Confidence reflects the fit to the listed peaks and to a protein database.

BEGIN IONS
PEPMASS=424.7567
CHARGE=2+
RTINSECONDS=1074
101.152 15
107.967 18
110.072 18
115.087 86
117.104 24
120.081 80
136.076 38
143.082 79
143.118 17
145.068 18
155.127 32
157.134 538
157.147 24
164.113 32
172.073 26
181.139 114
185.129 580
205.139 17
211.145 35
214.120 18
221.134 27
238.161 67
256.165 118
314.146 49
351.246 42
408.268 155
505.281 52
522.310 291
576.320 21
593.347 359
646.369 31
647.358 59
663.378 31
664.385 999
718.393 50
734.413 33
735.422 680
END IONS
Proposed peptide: IAAANGIGR(+6.02) - almost certain, 99%
PTMs: a heavy SILAC label on R9 | Formula: C29[13C]6H63N13O11 | Share of listed intensity explained: 91% | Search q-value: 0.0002 | Protein: Phosphoglucomutase-1 (PGM1, P36871) | Protein positions: 77-85 | Organism: Homo sapiens
Fragment matches:
ion	m/z
y7	664.385
y8	735.422
b2	185.129
a2	157.134
y6	593.347
y5	522.310
y4	408.268
b3	256.165
y1	181.139
internal AA-28	115.087
internal AA	143.082
y2	238.161
y7-17	647.358
y5-17	505.281
y8-17	718.393
internal AANG	314.146
y3	351.246
y1-17	164.113
y2-17	221.134
internal NG	172.073
y6-17	576.320
internal AAA	214.120

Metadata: The sample comes from Homo sapiens. enzyme=trypsin. Note that the data were acquired on Q Exactive with HCD fragmentation.